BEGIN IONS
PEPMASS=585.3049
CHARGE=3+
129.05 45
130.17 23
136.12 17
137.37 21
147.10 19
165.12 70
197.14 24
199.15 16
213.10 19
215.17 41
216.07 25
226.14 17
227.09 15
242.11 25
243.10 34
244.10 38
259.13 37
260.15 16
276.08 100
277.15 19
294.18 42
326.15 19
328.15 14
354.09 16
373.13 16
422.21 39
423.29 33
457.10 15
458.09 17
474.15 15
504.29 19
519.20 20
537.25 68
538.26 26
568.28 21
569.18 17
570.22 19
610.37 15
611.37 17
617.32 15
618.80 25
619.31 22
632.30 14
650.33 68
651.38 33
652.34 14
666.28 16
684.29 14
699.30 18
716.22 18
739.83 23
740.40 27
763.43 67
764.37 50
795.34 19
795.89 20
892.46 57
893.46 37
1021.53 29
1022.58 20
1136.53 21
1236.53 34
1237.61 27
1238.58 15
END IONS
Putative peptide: FQLETNEELLDKFK
Conf.: 99%
Modified residues: none
Molecular formula: C80H124N18O26
Monoisotopic mass: 1752.8934 Da
Intensity explained: 48%
Measured neutral mass: 1752.893 Da
Ion assignments: 147.10 = y1, 294.18 = y2, 422.21 = y3, 537.25 = y4, 650.33 = y5, 763.43 = y6, 892.46 = y7, 1021.53 = y8, 568.28 = y9++, 1236.53 = y10, 618.80 = y10++, 739.83 = y12++, 276.08 = b2, 619.31 = b5, 129.05 = y1-H2O, 519.20 = y4-H2O, 632.30 = y5-H2O, 716.22 = b6-NH3, 538.26 = y4 13C, 651.38 = y5 13C, 893.46 = y7 13C, 1022.58 = y8 13C, 1237.61 = y10 13C

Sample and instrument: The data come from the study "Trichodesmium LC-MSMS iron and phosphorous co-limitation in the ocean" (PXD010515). Organism of origin: Trichodesmium erythraeum IMS101. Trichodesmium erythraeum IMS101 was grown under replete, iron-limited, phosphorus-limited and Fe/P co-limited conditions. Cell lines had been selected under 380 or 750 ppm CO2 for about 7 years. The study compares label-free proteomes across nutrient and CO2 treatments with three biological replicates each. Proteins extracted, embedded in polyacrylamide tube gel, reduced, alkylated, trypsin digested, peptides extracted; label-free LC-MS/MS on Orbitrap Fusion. Conditions of this sample: strain: IMS101. The protein sample was treated with trypsin for digestion. The instrument in this experiment was Orbitrap Fusion. Expect fragment mass errors of up to 0.5 m/z.